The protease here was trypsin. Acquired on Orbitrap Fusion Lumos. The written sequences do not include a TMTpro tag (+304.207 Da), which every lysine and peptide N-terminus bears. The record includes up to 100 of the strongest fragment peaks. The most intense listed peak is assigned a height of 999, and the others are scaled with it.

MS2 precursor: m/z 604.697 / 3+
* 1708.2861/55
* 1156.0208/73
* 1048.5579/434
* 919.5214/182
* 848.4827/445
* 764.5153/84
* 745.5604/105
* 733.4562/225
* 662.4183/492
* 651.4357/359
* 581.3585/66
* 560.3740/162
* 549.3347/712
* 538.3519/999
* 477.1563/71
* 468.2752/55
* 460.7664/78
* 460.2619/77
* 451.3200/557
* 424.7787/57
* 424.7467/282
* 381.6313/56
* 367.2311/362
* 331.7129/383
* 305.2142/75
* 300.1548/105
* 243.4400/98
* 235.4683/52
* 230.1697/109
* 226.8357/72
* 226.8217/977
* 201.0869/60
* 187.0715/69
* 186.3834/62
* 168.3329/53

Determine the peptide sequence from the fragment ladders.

From precursor m/z 604.697 and charge 3+, the neutral mass comes to 1811.069 Da.

y-ion ladder, read starting at the C-terminus, from H2O plus a proton (19.018):
y1 451.3200: +432.3022 = K(+304.21)
y2 538.3519: +87.0319 = S
y3 651.4357: +113.0838 = L/I
y4 764.5153: +113.0796 = L/I
How far from the last y ion to MH+? 1047.56 = unidentified residues

For the b series, read from the N-terminus and start from a proton (1.007):
b2 549.3347: +548.3274 = a gap, perhaps F + P, or L/I + M, after taking off the terminal +304.21
b3 662.4183: +113.0836 = L/I
b4 733.4562: +71.0379 = A
b5 848.4827: +115.0265 = D
b6 919.5214: +71.0387 = A
b7 1048.5579: +129.0365 = E

Putting the steps together: <gap 548.3274>LADAELLSK. This is not a full sequence. L = Leu or Ile.

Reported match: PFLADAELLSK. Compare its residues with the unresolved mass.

The gap of 548.3274 is (tmtpro)-PF, calculated 548.328.
The peptide's calculated mass is 1811.069 Da.

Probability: 99%
Matched peaks:
451.32  y1
538.35  y2
651.44  y3
764.52  y4
549.33  b2
662.42  b3
733.46  b4
848.48  b5
919.52  b6
1048.56  b7
187.07  internal AD
201.09  internal AE
300.15  internal LAD
305.21  tag ion